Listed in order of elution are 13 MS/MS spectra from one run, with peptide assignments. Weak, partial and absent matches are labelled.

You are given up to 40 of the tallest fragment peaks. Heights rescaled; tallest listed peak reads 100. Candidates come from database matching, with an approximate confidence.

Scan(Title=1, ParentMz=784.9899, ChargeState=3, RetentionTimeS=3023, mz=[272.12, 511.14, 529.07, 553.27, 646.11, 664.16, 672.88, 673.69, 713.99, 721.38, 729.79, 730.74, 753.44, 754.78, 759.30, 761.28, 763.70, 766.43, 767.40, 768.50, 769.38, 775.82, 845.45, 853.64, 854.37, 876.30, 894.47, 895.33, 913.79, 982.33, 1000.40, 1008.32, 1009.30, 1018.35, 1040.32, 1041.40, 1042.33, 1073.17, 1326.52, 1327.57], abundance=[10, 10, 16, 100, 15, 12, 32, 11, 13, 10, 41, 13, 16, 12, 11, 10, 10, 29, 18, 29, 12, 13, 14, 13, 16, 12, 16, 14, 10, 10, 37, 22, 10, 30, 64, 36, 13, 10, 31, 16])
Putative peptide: VSVC(cam)AETFNPDEEEEDNDPR selected as M+1 - 55%
Interpreted peaks:
* 553.27 = b10++
* 729.79 = y12++
* 672.88 = y11++
* 1008.32 = b9
* 894.47 = b8
* 646.11 = b6
* 853.64 = y14++
* 876.30 = b8-H2O
* 272.12 = y2
* 1009.30 = b9 M+1

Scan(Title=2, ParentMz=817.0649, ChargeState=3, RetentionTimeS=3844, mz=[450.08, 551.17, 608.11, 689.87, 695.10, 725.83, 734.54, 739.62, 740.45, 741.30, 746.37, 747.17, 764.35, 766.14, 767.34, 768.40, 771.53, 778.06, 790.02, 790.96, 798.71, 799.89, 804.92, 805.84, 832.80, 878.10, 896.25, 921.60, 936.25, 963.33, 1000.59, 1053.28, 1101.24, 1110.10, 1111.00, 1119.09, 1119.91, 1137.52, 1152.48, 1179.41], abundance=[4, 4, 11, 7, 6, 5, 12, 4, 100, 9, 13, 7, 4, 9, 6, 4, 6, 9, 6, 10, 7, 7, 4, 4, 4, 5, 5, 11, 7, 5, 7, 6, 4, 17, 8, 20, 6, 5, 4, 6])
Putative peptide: VIPAADLSEQISTAGTEASGTGN(deam)MK - 85%
Error: +1.6 ppm; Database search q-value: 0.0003; Residues the ladder does not order: V1-I2, P3-E9, Q10-I11, S12-A14, G15-T16, G22-K25
Interpreted peaks:
* 1119.09 = y23++
* 1110.10 = y23-H2O++
* 608.11 = y6
* 921.60 = b19++
* 766.14 = y8
* 778.06 = b16++
* 689.87 = b14-H2O++
* 1000.59 = b21++
* 1053.28 = y11
* 695.10 = y7
* 1137.52 = b11
* 896.25 = b9
* 450.08 = y4
* 551.17 = y5

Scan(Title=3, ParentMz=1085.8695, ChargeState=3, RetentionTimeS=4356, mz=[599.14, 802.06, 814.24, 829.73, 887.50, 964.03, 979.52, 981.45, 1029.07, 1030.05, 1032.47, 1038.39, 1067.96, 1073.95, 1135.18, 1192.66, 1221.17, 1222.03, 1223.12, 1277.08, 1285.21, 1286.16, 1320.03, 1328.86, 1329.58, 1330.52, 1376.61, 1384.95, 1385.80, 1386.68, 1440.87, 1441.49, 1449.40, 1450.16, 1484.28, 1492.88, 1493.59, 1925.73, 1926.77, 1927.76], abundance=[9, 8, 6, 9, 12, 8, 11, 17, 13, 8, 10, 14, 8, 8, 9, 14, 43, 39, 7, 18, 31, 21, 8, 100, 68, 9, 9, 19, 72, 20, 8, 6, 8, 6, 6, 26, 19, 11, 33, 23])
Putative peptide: AAQSQLSQGDLVVAIDGVNTDTMTHLEAQNK selected as M+1 - 90%
Residues the ladder does not order: L11-V12, A14-I15, G17-H25, L26-K31
Interpreted peaks:
* 1328.86 = y25++
* 1221.17 = y23++
* 1285.21 = y24++
* 1492.88 = y28++
* 1384.95 = y26++
* 1277.08 = b25++
* 1192.66 = y22++
* 1038.39 = y29+++
* 1029.07 = y19++
* 887.50 = y16++
* 979.52 = y18++
* 599.14 = b6
* 1135.18 = y21++
* 829.73 = y15++
* 1376.61 = y26-H2O++ or y26-NH3++
* 1449.40 = y27++
* 1320.03 = y25-H2O++ or y25-NH3++
* 814.24 = b8

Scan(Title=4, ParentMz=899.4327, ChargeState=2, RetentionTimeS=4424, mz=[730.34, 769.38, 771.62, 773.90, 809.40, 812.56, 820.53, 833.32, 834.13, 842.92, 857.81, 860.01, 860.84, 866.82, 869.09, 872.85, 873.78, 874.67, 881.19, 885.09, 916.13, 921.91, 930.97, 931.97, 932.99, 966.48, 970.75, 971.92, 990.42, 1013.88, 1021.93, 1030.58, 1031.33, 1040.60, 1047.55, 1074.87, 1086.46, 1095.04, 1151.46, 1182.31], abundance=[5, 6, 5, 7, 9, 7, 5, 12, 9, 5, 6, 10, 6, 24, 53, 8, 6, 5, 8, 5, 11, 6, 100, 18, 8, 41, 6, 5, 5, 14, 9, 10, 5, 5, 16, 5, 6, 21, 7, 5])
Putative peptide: unknown

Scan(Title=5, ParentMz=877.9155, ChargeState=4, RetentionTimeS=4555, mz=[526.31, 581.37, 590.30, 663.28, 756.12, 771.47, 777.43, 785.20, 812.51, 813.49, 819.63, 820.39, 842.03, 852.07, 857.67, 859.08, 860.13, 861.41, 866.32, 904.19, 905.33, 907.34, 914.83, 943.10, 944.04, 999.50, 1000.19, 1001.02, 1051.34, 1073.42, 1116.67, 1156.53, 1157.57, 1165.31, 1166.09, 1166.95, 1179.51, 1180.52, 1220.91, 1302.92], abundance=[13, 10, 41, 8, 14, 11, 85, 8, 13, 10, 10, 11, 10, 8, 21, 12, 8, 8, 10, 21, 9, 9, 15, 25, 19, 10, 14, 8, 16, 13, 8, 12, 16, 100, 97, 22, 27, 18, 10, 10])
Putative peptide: FRC(cam)PETLFQPSFIGMESAGIHETTYNSIM(ox)K selected as M+1 - 90%
Residues the ladder does not order: F1-L7, M15-T24, Y25-K30
Interpreted peaks:
* 1165.31 = y21++
* 777.43 = y21+++
* 590.30 = b9++
* 1179.51 = b9
* 943.10 = y17++
* 904.19 = b7
* 1180.52 = b9 M+1
* 1051.34 = b8
* 914.83 = y16++
* 756.12 = b12++
* 1073.42 = y19++
* 812.51 = b13++
* 526.31 = b8++
* 771.47 = y6
* 1302.92 = y23++
* 999.50 = y18++
* 905.33 = b7 M+1
* 1116.67 = y20++

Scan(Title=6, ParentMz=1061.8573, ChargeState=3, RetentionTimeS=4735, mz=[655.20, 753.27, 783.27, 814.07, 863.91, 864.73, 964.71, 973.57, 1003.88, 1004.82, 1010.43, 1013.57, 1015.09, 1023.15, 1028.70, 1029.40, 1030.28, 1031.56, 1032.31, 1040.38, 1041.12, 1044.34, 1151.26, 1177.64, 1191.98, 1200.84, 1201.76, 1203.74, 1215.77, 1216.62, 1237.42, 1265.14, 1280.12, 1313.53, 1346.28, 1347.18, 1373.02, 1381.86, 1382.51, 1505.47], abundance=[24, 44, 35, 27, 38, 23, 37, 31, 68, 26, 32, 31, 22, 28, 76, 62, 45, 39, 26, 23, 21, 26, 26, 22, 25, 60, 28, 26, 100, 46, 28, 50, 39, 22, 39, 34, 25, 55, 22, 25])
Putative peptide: THTQDAVPLTLGQEFSGYVQQVQYAM(ox)VR selected as M+1 - 90%
Residues the ladder does not order: T1-V7, P8-L11, G12-S16, G17-Y18, M26-R28
Interpreted peaks:
* 1215.77 = y21++
* 1003.88 = y17++
* 1200.84 = b22++
* 1381.86 = b25++
* 753.27 = b7
* 1346.28 = b24++
* 863.91 = b16++
* 783.27 = y6
* 1010.43 = y8
* 973.57 = b18++
* 1023.15 = b19++
* 1237.42 = y10
* 1151.26 = b21++
* 1191.98 = b22-NH3++ or b22-H2O++
* 1373.02 = b25-H2O++ or b25-NH3++
* 655.20 = y5
* 1382.51 = y11-H2O
* 1177.64 = b11

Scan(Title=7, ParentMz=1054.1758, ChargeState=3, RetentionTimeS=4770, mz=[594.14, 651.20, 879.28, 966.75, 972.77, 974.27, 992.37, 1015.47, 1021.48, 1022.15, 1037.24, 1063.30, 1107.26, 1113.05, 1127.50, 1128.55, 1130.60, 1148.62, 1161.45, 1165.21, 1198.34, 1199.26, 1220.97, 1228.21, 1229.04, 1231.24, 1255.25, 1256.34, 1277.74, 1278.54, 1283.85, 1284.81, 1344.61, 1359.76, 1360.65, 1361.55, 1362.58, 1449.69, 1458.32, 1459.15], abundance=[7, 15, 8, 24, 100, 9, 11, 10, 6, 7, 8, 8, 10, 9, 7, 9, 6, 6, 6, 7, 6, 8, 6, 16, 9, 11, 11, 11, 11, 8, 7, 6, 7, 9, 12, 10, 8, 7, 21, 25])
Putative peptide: MLPTYVC(cam)ATPDGTEKGDFLALDLGGTNFR selected as M+1 - 80%
Interpreted peaks:
* 972.77 = y27+++
* 1458.32 = y27++
* 1228.21 = y23++
* 651.20 = y6
* 992.37 = y9
* 1277.74 = y24++
* 1255.25 = b23++
* 974.27 = y9-H2O
* 1063.30 = y10
* 1037.24 = b9
* 879.28 = y8
* 1283.85 = b24++
* 594.14 = y5
* 1198.34 = b22++

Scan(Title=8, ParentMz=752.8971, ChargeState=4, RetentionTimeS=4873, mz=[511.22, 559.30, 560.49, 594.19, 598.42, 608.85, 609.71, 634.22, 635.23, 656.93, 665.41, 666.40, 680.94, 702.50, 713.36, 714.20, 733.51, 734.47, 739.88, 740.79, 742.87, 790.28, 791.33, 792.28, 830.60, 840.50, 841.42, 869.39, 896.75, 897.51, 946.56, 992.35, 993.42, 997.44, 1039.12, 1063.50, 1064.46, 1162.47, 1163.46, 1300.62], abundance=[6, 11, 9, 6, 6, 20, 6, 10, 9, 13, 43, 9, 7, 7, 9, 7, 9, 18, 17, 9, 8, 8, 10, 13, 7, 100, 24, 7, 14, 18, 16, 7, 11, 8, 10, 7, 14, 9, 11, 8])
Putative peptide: HIADLAGNPDLVLPVPAFN(deam)VINGGSHAGNK - 30%; or HIADLAGNPDLVLPVPAFNVIN(deam)GGSHAGNK - 15%
Localization is not certain.
Interpreted peaks for the first candidate:
* 840.50 = y17++
* 665.41 = b13++
* 608.85 = b12++
* 739.88 = y22+++
* 946.56 = y19++
* 896.75 = y27+++ or y18++
* 792.28 = b8 or y16++
* 559.30 = b11++
* 733.51 = y15-H2O++
* 598.42 = y18+++

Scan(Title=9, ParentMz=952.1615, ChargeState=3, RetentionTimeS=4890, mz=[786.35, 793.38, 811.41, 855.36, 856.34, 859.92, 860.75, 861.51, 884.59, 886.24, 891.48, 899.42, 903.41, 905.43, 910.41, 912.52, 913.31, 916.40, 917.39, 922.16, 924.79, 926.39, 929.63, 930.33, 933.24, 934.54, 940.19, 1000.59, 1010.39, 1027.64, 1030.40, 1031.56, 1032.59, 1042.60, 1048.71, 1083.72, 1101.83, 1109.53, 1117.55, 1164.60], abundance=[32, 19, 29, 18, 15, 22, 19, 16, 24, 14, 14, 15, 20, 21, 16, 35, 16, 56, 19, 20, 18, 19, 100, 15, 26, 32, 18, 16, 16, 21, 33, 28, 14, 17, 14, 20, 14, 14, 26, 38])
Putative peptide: no peptide assigned

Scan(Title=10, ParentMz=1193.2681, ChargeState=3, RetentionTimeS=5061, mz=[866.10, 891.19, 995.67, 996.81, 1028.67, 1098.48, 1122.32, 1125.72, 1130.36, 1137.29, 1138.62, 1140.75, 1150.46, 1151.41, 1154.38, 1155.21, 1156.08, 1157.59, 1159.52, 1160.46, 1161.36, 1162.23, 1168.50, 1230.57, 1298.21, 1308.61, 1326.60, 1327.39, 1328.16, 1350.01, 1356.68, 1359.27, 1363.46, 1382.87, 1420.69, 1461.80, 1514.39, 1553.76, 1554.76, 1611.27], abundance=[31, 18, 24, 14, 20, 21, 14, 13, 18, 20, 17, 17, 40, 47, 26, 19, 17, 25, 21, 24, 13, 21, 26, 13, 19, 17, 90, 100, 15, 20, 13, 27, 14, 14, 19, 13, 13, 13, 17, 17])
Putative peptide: unassigned

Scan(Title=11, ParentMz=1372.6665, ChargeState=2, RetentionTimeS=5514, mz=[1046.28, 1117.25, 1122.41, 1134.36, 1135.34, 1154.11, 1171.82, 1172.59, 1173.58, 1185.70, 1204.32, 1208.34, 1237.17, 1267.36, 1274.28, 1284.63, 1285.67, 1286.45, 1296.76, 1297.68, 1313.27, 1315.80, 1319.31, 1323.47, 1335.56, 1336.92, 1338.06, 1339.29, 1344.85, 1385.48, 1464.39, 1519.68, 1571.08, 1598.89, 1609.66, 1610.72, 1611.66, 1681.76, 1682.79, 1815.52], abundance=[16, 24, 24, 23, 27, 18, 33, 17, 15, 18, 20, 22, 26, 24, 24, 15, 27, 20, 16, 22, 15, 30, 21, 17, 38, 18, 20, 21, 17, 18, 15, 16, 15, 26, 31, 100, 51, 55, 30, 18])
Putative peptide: DATNVGDEGGFAPNILEN(deam)NEALELLK - 25%; or DATNVGDEGGFAPN(deam)ILENNEALELLK - 20%; or DATNVGDEGGFAPNILENN(deam)EALELLK - 20%
Localization is not certain.
Interpreted peaks for the first candidate:
* 1610.72 = y14
* 1681.76 = y15
* 1611.66 = y14 M+1
* 1171.82 = y22++
* 1682.79 = y15 M+1
* 1122.41 = y21++
* 1117.25 = b12-NH3
* 1134.36 = b12
* 1815.52 = b18
* 1046.28 = b11-NH3

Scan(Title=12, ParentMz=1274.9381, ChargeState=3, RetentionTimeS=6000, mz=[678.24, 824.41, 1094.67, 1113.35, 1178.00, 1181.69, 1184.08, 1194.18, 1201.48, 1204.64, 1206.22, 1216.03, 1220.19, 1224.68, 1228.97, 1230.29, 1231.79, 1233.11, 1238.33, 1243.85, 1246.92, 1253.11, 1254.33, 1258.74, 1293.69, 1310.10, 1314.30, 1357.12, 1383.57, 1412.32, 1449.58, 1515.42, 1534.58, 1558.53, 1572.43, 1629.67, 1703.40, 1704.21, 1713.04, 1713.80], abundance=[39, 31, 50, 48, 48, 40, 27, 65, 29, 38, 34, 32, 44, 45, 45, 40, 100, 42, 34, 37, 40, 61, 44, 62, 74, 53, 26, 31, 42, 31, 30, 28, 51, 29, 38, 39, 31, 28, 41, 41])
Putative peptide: N(deam)PWPNVDAHSGVLLQYYGMTEMNYYTVLFGVSR - 25%; or NPWPN(deam)VDAHSGVLLQYYGMTEMNYYTVLFGVSR - 25%; or NPWPNVDAHSGVLLQ(deam)YYGMTEMNYYTVLFGVSR - 15%; or NPWPNVDAHSGVLLQYYGMTEMN(deam)YYTVLFGVSR - 5%
Localization is not certain.
Interpreted peaks for the first candidate:
* 1253.11 = b22++
* 1310.10 = b23++
* 1713.04 = y30++
* 678.24 = y6
* 1629.67 = b15 or b28++
* 1204.64 = y10
* 824.41 = b7
* 1703.40 = b29++
* 1449.58 = y12
* 1515.42 = b26-NH3++

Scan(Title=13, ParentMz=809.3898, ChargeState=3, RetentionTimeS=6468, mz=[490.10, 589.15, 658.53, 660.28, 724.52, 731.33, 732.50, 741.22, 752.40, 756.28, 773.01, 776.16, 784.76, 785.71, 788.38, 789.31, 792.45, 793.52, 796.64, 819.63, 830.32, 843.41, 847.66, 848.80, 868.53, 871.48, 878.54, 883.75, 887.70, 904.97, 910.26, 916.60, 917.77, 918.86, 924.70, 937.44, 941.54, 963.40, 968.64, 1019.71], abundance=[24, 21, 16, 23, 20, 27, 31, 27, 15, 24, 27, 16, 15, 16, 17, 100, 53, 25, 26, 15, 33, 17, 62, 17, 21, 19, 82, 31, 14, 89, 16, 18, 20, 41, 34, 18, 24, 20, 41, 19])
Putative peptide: no reliable match

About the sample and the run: Protein digestion was performed with trypsin. Frag. method: CID. Fragment masses are of low resolution, good to about 0.5 m/z.